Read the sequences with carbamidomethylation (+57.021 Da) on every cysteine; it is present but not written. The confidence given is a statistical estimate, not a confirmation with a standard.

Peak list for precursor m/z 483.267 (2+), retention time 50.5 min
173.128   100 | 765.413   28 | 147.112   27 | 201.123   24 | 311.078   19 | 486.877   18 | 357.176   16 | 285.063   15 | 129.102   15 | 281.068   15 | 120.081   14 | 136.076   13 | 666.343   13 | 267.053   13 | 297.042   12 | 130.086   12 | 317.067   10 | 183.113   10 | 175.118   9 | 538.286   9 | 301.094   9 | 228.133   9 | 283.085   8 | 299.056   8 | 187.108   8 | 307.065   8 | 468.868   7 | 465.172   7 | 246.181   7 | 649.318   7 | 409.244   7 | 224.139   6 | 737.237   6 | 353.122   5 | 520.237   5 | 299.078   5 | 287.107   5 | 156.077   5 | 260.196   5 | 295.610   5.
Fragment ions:
  129.102 y1-H2O+
  130.086 y1-NH3+
  136.076 imm Y
  147.112 y1+
  173.128 a2+
  183.113 b2-H2O+
  201.123 b2+
  228.133 int VQ
  246.181 y2+
  357.176 int VQE
  409.244 y3+
  520.237 int VQEY
  538.286 y4+
  649.318 y5-NH3+
  666.343 y5+
  765.413 y6+
Candidate peptides:
- SIVQEYVK (prob. 99%)
Mods: none | Chemical formula: C44H72N10O14 | Calculated monoisotopic mass: 964.5229 Da | Matched intensity: 57% | Bonds covered: 6 of 7 | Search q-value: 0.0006 | Protein: tRNA (guanosine(18)-2'-O)-methyltransferase TARBP1 (TARBP1, Q13395) | Protein positions: 608-615 | Precursor neutral mass: 964.519 Da

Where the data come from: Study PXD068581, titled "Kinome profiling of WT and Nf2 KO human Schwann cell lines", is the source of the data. The biological material was derived from Homo sapiens. Conditions of this sample: strain: hTERT ipn02.3 2lambda Schwann cell line; material: cultured Schwann cells; genotype: NF2 knockout; clone: NF2 knockout clone 3; medium: DMEM with 10% fetal bovine serum; extract: multiplexed kinase inhibitor bead (MIB) enrichment. Enzyme: trypsin. Setup: Q Exactive HF, HCD.